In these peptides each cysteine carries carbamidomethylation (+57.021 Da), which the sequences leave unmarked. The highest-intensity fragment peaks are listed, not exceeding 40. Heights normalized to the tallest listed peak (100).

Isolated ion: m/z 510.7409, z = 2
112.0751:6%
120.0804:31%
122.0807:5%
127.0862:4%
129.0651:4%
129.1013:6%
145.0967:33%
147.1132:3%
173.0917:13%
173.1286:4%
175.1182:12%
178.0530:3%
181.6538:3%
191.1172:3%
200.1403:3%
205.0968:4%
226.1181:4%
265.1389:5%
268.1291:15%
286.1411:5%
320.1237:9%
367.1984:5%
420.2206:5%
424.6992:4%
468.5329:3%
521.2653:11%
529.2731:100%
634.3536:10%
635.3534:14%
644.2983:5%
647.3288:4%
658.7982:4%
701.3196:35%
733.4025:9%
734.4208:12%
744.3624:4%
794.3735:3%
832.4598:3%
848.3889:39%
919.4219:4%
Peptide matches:
1) TAFGDPQER	firm, 99%
Modified residues: none
Chemical formula: C43H65N13O16
Calculated mass: 1019.4672 Da
Precursor mass error: +0.0 ppm
Explained intensity: 66%
Cleavages seen: 6 of 8
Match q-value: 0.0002
Source protein: Probable alanine rich hydrolase (Rv2765, I6XF92)
Protein positions: 77-85
Species: Mycobacterium tuberculosis
Measured neutral mass: 1019.467 Da
Fragment matches: Imm-F at 120.0804, a2 at 145.0967, b2 at 173.0917, y1 at 175.1182, int. FG at 205.0968, int. PQ at 226.1181, y4^2+ at 265.1389, int. FGD at 320.1237, y7^2+ at 424.6992, y4 at 529.2731, y5 at 644.2983, y6 at 701.3196, y7 at 848.3889, y8 at 919.4219

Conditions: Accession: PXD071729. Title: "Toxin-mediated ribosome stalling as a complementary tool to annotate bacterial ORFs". The origin of the sample is Mycobacterium tuberculosis H37Rv. The proteins underwent trypsin digestion. Spectra from Orbitrap Eclipse.